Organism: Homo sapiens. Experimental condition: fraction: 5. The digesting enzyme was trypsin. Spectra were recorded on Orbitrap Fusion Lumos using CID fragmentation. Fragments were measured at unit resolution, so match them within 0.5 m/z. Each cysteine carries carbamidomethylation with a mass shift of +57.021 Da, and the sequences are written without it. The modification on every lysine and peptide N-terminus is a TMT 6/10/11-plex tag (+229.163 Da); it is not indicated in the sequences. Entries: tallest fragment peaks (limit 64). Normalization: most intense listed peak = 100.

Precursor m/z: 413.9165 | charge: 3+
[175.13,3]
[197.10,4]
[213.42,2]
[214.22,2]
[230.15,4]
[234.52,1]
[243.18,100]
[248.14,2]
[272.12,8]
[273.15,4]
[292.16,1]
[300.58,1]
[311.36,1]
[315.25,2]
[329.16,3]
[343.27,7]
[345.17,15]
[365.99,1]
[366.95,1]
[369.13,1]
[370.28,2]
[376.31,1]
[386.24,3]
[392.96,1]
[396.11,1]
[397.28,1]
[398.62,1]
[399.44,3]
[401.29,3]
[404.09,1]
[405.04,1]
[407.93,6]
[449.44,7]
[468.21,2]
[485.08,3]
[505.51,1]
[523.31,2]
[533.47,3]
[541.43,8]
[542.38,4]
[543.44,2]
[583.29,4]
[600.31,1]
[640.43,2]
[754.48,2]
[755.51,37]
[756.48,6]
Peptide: IPTVDGRPR
Estimated confidence: 99%
Molecular formula: C51[13C]4H95N16[15N]O15 | Calculated mass: 1238.7298 Da | Share of listed intensity explained: 69% | Cleavages seen: 5 of 8 | Residues whose order the peaks leave open: P2-T3, V4-D5, G6-R7
Annotated peaks:
[175.13,3] y1
[197.10,4] none
[213.42,2] none
[214.22,2] none
[230.15,4] none
[234.52,1] none
[243.18,100] y4²⁺
[248.14,2] none
[272.12,8] y2
[273.15,4] none
[292.16,1] none
[300.58,1] none
[311.36,1] none
[315.25,2] a1
[329.16,3] none
[343.27,7] b1
[345.17,15] none
[365.99,1] none
[366.95,1] none
[369.13,1] none
[370.28,2] none
[376.31,1] none
[386.24,3] none
[392.96,1] none
[396.11,1] none
[397.28,1] none
[398.62,1] none
[399.44,3] none
[401.29,3] none
[404.09,1] none
[405.04,1] none
[407.93,6] none
[449.44,7] y8²⁺
[468.21,2] none
[485.08,3] none
[505.51,1] none
[523.31,2] b3-H2O
[533.47,3] b8²⁺
[541.43,8] b3
[542.38,4] none
[543.44,2] none
[583.29,4] y5-NH3
[600.31,1] none
[640.43,2] none
[754.48,2] none
[755.51,37] b5
[756.48,6] b5 isotope